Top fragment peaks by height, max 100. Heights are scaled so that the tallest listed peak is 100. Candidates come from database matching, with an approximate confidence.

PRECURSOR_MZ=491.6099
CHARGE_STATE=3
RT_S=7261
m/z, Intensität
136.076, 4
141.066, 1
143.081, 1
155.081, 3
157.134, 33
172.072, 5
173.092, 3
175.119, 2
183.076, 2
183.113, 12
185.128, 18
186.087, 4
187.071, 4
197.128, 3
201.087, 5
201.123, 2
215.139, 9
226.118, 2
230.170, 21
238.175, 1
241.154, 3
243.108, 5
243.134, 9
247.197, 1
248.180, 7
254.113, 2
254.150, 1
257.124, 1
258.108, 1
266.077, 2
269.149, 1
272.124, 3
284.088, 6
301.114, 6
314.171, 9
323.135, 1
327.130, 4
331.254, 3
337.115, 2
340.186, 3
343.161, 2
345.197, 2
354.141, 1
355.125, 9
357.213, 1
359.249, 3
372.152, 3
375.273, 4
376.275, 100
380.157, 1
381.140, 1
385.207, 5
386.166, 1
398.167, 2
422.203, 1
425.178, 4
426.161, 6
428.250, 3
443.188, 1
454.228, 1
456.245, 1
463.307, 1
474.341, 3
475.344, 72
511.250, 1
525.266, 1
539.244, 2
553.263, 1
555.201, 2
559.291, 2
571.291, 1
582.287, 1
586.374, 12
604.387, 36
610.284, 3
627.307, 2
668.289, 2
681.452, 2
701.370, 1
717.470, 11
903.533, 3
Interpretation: ALEAANGELEVK(+229.16)
ID confidence: 0.99
Could also be: none
PTMs: a TMT 6/10/11-plex tag on K12
Formula: C61[13C]4H110N15[15N]O22
Precursor mass error: -0.4 ppm
Explained intensity: 77%
Bonds covered: 10 of 11
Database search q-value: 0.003
Source protein: Keratin, type I cytoskeletal 19 (KRT19, P08727)
Residues: 100-111
Taxon: Homo sapiens
Measured neutral mass: 1471.808 Da
Peak labels: 376.275: y1+ | 475.344: y2+ | 604.387: y3+ | 157.134: a2+ | 230.170: cleaved tag | 185.128: b2+ | 586.374: y3-H2O+ | 717.470: y4+ | 314.171: b3+ | 243.134: internal-LE | 215.139: internal-LE-CO | 301.114: internal-NGE | 385.207: b4+ | 172.072: internal-NG | 201.087: internal-EA | 243.108: internal-ANG | 187.071: internal-GE | 186.087: internal-AN | 359.249: y1-NH3+ | 903.533: y6+ | 173.092: internal-EA-CO | 610.284: b7-NH3+ | 372.152: internal-ANGE | 428.250: a5+ | 272.124: internal-EAA | 627.307: b7+ | 183.076: internal-EA-H2O | 254.113: internal-EAA-H2O | 238.175: y2++ | 553.263: b6-NH3+ | 456.245: b5+ | 143.081: internal-AA | 357.213: a4+ | 386.166: internal-EAAN | 257.124: internal-AAN

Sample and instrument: The sample derives from Homo sapiens. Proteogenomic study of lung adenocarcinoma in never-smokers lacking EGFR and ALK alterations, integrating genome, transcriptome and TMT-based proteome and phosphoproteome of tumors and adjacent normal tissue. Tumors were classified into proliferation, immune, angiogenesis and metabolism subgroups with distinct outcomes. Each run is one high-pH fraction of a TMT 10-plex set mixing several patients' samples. Sample details: material: lung tissue; clinical group: never-smoker lung adenocarcinoma without EGFR or ALK alteration; extract: tryptic peptides, high-pH reversed-phase fraction, global proteome; fraction: 8. Protease for the digest: trypsin. Measured on Q Exactive (HCD).